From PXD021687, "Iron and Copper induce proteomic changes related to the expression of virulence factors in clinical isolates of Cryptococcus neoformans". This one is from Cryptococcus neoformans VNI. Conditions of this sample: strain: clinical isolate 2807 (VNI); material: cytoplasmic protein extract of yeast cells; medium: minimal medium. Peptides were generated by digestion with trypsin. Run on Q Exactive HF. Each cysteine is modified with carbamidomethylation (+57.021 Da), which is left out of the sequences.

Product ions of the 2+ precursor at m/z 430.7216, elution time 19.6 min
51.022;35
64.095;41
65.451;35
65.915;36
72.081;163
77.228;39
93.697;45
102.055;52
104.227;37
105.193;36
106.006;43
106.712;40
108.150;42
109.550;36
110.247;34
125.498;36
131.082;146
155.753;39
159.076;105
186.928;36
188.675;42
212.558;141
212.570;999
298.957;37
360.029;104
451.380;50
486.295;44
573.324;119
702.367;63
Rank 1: ASESPELK (0.90)
Precursor mass error: -0.1 ppm | Explained intensity: 20% | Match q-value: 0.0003 | Taxon: Cryptococcus neoformans | Stretches of unproven order: A1-S2, P5-K8
Peak assignments: 486.295 [y4]; 573.324 [y5]; 702.367 [y6]; 159.076 [b2]; 131.082 [a2]; 102.055 [imm(E)]